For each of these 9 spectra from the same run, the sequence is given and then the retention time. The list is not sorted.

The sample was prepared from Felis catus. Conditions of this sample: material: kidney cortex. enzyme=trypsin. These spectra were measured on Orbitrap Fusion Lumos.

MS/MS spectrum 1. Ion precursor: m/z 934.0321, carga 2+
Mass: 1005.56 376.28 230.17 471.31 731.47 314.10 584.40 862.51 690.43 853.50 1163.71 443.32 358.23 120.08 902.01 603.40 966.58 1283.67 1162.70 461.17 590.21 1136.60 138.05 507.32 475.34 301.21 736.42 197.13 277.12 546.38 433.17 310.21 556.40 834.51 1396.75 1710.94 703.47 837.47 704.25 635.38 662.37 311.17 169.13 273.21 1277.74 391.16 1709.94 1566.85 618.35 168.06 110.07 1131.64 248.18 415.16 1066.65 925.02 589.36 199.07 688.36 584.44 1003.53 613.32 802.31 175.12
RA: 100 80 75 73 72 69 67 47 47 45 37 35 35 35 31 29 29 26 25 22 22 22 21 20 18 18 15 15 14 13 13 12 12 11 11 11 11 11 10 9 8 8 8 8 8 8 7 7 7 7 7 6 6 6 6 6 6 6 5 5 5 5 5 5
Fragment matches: 376.28 is y1 | 507.32 is y2 | 635.38 is y3 | 736.42 is y4 | 837.47 is y5 | 1005.56 is y7 | 1136.60 is y8 | 1283.67 is y9 | 1396.75 is y10 | 1566.85 is y12 | 301.21 is b1 | 358.23 is b2 | 471.31 is b3 | 584.40 is b4 | 731.47 is b5 | 862.51 is b6 | 1131.64 is b9 | 618.35 is y3-17 | 273.21 is a1 | 443.32 is a3 | 556.40 is a4 | 703.47 is a5 | 834.51 is a6 | 925.02 is prec-18(2+) | 120.08 is immonium F | 230.17 is cleaved tag
Plausible peptides:
1. [+229.1629]-AGIIFMPATTQMK[+229.1629] (confidence 99%)
Elution time: 134.2 minutes

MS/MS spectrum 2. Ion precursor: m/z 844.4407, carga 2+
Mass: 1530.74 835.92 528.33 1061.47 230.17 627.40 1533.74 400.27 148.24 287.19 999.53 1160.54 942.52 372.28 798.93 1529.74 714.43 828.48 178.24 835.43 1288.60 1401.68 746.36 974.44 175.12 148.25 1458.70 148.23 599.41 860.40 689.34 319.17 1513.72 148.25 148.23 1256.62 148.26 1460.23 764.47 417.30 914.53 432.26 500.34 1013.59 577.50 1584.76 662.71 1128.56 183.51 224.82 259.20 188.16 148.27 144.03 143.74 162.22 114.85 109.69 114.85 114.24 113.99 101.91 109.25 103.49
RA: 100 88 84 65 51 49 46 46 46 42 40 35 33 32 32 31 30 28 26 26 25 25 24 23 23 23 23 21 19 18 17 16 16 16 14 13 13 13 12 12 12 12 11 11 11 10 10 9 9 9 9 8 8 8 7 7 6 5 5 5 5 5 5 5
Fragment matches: 175.12 is y1 | 319.17 is y3 | 432.26 is y4 | 689.34 is y6 | 746.36 is y7 | 860.40 is y8 | 974.44 is y9 | 1061.47 is y10 | 1160.54 is y11 | 1288.60 is y12 | 1401.68 is y13 | 287.19 is b1 | 400.27 is b2 | 528.33 is b3 | 627.40 is b4 | 714.43 is b5 | 828.48 is b6 | 942.52 is b7 | 999.53 is b8 | 1256.62 is b10 | 259.20 is a1 | 372.28 is a2 | 500.34 is a3 | 599.41 is a4 | 914.53 is a7 | 835.43 is prec-18(2+) | 835.92 is prec-17(2+) | 230.17 is cleaved tag
Plausible peptides:
1. [+229.1629]-GLQVSNNGPC[+57.0215]LGSR (confidence 99%)
Elution time: 48.6 minutes

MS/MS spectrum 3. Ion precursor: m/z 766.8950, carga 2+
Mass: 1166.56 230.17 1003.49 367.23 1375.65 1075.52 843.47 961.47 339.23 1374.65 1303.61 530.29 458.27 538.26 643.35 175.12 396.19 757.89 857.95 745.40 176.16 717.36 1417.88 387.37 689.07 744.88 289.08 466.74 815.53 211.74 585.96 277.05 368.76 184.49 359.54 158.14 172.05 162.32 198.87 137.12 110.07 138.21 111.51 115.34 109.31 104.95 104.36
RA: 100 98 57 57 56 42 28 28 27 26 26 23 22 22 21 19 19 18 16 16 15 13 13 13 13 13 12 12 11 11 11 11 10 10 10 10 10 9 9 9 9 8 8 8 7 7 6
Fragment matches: 175.12 is y1 | 458.27 is y4 | 643.35 is y6 | 843.47 is y8 | 1003.49 is y9 | 1166.56 is y10 | 367.23 is b1 | 530.29 is b2 | 961.47 is b6 | 1075.52 is b7 | 538.26 is b7(2+) | 339.23 is a1 | 757.89 is prec-18(2+) | 110.07 is immonium H | 230.17 is cleaved tag
Plausible peptides:
1. [+229.1629]-HYC[+57.0215]TVANPVSR (confidence 99%)
Elution time: 24.3 minutes

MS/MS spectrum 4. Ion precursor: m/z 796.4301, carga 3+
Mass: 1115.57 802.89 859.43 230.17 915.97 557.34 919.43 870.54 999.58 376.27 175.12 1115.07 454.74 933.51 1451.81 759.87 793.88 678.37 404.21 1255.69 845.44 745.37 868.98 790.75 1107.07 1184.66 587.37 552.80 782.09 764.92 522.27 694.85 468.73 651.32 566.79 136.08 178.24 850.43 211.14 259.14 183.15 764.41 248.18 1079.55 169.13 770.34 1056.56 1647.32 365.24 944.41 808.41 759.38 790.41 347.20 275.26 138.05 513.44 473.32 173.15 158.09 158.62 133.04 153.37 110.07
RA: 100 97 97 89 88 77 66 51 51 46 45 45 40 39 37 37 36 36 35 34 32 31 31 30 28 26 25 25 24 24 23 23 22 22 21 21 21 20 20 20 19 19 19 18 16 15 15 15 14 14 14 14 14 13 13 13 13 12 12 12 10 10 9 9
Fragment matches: 175.12 is y1 | 347.20 is y3 | 557.34 is y5 | 870.54 is y8 | 999.58 is y9 | 1184.66 is y11 | 1255.69 is y12 | 1451.81 is y14 | 868.98 is y16(2+) | 933.51 is y17(2+) | 522.27 is b2 | 651.32 is b3 | 404.21 is b4(2+) | 468.73 is b5(2+) | 566.79 is b7(2+) | 694.85 is b10(2+) | 759.38 is b11(2+) | 802.89 is b12(2+) | 859.43 is b13(2+) | 915.97 is b14(2+) | 1056.56 is b17(2+) | 1107.07 is b18(2+) | 158.09 is y1-17 | 259.14 is y2-17 | 919.43 is b5-17 | 793.88 is b12-18(2+) | 850.43 is b13-18(2+) | 365.24 is a1 | 790.75 is prec-17(3+) | 183.15 is int. LP-28 | 211.14 is int. LP | 136.08 is immonium Y | 230.17 is cleaved tag
Plausible peptides:
1. [+229.1629]-YEEREPVAGQESLLPLATR (confidence 99%)
Elution time: 99.5 minutes

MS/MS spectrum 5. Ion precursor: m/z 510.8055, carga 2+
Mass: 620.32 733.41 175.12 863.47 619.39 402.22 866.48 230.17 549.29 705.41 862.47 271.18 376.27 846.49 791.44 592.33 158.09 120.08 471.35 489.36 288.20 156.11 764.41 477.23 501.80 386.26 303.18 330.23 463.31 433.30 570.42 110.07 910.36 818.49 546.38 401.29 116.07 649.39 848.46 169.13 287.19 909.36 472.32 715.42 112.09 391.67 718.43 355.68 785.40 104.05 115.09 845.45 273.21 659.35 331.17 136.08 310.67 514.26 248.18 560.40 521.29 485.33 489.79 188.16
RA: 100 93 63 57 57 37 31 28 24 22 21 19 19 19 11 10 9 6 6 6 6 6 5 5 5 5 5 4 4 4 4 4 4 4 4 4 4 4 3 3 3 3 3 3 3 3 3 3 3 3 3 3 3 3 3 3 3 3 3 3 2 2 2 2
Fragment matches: 175.12 is y1 | 288.20 is y2 | 401.29 is y3 | 472.32 is y4 | 619.39 is y5 | 287.19 is b1 | 402.22 is b2 | 549.29 is b3 | 620.32 is b4 | 733.41 is b5 | 846.49 is b6 | 158.09 is y1-17 | 271.18 is y2-17 | 521.29 is a3 | 592.33 is a4 | 705.41 is a5 | 818.49 is a6 | 501.80 is prec-18(2+) | 112.09 is immonium R-17 | 120.08 is immonium F | 230.17 is cleaved tag
Plausible peptides:
1. [+229.1629]-GDFAIIR (confidence 99%)
Elution time: 73.2 minutes

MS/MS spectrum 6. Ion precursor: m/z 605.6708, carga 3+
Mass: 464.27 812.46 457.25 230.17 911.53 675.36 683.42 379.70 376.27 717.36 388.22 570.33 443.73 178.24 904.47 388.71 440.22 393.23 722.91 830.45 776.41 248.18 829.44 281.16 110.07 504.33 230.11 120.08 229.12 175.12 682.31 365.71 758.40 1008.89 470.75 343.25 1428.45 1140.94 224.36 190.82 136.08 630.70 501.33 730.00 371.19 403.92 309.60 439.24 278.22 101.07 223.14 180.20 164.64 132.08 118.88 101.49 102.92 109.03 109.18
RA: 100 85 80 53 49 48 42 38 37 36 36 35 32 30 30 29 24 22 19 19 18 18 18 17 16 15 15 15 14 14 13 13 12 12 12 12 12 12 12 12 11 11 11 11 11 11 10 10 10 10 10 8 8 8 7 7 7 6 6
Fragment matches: 175.12 is y1 | 457.25 is y4 | 570.33 is y5 | 683.42 is y6 | 812.46 is y7 | 911.53 is y8 | 393.23 is b1 | 464.27 is b2 | 675.36 is b4 | 776.41 is b5 | 904.47 is b6 | 439.24 is y4-18 | 440.22 is y4-17 | 758.40 is b5-18 | 229.12 is int. VE | 230.11 is int. TQ | 101.07 is immonium Q | 136.08 is immonium Y | 230.17 is cleaved tag
Plausible peptides:
1. [+229.1629]-YAPNTQVEILPQGR (confidence 99%)
Elution time: 90.2 minutes

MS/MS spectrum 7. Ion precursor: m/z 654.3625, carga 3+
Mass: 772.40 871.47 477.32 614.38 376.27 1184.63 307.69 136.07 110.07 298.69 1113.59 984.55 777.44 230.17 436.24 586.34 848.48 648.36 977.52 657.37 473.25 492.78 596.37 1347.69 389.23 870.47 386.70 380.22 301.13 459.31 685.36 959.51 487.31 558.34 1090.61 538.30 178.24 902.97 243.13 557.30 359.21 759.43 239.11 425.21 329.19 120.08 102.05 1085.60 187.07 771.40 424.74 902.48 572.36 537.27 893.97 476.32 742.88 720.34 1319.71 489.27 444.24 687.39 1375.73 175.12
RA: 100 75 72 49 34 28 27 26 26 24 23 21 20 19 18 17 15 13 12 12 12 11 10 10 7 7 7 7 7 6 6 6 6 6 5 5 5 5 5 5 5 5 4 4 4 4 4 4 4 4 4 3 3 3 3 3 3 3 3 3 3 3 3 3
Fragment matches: 376.27 is y1 | 477.32 is y2 | 614.38 is y3 | 307.69 is y3(2+) | 777.44 is y4 | 389.23 is y4(2+) | 848.48 is y5 | 424.74 is y5(2+) | 977.52 is y6 | 489.27 is y6(2+) | 1090.61 is y7 | 1375.73 is y10 | 359.21 is b1 | 473.25 is b2 | 586.34 is b3 | 657.37 is b4 | 772.40 is b5 | 871.47 is b6 | 984.55 is b7 | 1113.59 is b8 | 1184.63 is b9 | 1347.69 is b10 | 742.88 is b11(2+) | 459.31 is y2-18 | 596.37 is y3-18 | 298.69 is y3-18(2+) | 759.43 is y4-18 | 380.22 is y4-18(2+) | 959.51 is y6-18 | 558.34 is a3 | 1085.60 is a8 | 648.36 is prec-18(3+) | 187.07 is int. AD | 239.11 is int. HT | 243.13 is int. LE | 301.13 is int. YH | 102.05 is immonium E | 110.07 is immonium H | 136.07 is immonium Y | 230.17 is cleaved tag
Plausible peptides:
1. [+229.1629]-ENIADVLEAYHTK[+229.1629] (confidence 99%)
Elution time: 116.7 minutes

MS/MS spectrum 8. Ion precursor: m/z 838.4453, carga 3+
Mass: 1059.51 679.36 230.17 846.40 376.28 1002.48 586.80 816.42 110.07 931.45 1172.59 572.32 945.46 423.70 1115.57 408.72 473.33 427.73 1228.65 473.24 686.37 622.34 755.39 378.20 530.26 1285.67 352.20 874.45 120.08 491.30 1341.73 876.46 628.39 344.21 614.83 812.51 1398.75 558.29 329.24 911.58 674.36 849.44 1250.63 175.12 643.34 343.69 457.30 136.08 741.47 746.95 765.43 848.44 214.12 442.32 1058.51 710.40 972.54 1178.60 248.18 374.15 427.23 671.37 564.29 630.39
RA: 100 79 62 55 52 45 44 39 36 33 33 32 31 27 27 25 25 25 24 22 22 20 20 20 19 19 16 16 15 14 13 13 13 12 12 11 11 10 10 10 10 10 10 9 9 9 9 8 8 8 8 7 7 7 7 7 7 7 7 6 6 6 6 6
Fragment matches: 376.28 is y1 | 491.30 is y2 | 622.34 is y3 | 679.36 is y4 | 816.42 is y5 | 408.72 is y5(2+) | 931.45 is y6 | 1002.48 is y7 | 1115.57 is y8 | 558.29 is y8(2+) | 1228.65 is y9 | 614.83 is y9(2+) | 1341.73 is y10 | 671.37 is y10(2+) | 344.21 is b1 | 457.30 is b2 | 572.32 is b3 | 686.37 is b4 | 846.40 is b5 | 945.46 is b6 | 1059.51 is b7 | 1172.59 is b8 | 1285.67 is b9 | 1398.75 is b10 | 214.12 is int. VN | 374.15 is int. NC[+57.0215]V | 110.07 is immonium H | 230.17 is cleaved tag
Plausible peptides:
1. [+229.1629]-NLDNC[+57.0215]VNIILLADHGMDK[+229.1629] (confidence 99%)
Elution time: 138.0 minutes

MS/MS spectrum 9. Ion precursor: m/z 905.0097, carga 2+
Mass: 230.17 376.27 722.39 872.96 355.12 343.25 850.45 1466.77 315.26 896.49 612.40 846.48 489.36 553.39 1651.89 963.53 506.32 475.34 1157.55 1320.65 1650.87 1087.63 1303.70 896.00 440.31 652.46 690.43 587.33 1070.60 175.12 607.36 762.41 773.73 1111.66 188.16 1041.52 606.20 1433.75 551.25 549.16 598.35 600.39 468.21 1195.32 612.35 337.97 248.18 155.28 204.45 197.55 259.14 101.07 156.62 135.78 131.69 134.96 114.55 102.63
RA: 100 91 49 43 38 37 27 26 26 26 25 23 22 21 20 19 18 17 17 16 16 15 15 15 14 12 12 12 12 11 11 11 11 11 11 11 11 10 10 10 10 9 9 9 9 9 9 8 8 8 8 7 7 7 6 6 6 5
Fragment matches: 376.27 is y1 | 489.36 is y2 | 846.48 is y5 | 1087.63 is y7 | 1303.70 is y9 | 1466.77 is y10 | 343.25 is b1 | 506.32 is b2 | 607.36 is b3 | 722.39 is b4 | 850.45 is b5 | 963.53 is b6 | 1320.65 is b9 | 1433.75 is b10 | 600.39 is y3-18 | 1070.60 is y7-17 | 315.26 is a1 | 896.00 is prec-18(2+) | 896.49 is prec-17(2+) | 101.07 is immonium Q | 230.17 is cleaved tag
Plausible peptides:
1. [+229.1629]-IYTDQLNNEIK[+229.1629] (confidence 99%)
Elution time: 100.1 minutes